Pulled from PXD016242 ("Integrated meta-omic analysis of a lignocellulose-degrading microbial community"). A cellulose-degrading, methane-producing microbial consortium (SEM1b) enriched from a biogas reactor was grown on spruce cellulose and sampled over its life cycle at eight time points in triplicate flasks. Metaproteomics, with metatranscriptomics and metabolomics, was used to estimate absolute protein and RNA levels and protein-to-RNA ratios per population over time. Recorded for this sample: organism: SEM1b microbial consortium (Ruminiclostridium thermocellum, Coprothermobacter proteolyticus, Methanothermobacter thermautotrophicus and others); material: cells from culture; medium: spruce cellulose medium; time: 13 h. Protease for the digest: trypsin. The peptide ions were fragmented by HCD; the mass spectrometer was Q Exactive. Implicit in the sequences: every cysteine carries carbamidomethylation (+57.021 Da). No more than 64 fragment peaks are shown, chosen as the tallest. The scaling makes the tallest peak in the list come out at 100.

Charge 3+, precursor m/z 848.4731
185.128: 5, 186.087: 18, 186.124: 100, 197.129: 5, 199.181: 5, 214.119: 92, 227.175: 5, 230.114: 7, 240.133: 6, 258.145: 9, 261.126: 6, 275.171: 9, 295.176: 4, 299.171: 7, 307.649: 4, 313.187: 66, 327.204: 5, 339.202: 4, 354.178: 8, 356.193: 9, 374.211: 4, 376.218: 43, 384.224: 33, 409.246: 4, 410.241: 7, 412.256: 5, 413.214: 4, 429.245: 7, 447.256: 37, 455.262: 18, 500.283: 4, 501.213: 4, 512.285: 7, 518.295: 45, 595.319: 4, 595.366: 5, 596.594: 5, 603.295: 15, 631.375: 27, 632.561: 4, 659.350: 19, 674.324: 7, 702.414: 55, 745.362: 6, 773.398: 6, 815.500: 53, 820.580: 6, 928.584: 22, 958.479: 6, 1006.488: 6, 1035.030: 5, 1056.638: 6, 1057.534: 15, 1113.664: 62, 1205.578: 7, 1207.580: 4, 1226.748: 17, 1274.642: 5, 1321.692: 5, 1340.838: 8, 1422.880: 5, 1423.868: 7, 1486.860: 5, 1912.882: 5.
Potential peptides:
* NVVAAGFGGQGVM(ox)LLGQILALAATQK | almost certain, 99%
Modifications: oxidation on M13
Calculated monoisotopic mass: 2542.3941 Da
Mass error: +1.3 ppm
Bond coverage: 20 of 25
Taxon: Coprothermobacter proteolyticus
Observed mass: 2542.397 Da
What each peak is: 185.128 LA internal, 186.087 GQ internal, 186.124 a2, 199.181 LL-CO internal, 214.119 b2, 227.175 LL internal, 230.114 TQ internal, 258.145 y2-NH3, 261.126 M(ox)L internal, 275.171 y2, 295.176 b3-H2O, 299.171 LGQ internal, 313.187 b3, 327.204 ALAA internal, 374.211 M(ox)LL internal, 376.218 y3, 384.224 b4, 412.256 LLGQ internal, 429.245 y4-H2O, 447.256 y4, 455.262 b5, 500.283 y5-H2O, 512.285 b6, 518.295 y5, 631.375 y6, 659.350 b7, 702.414 y7, 773.398 b9, 815.500 y8, 928.584 y9, 958.479 b11, 1056.638 y10, 1057.534 b12, 1113.664 y11, 1226.748 y12, 1486.860 y14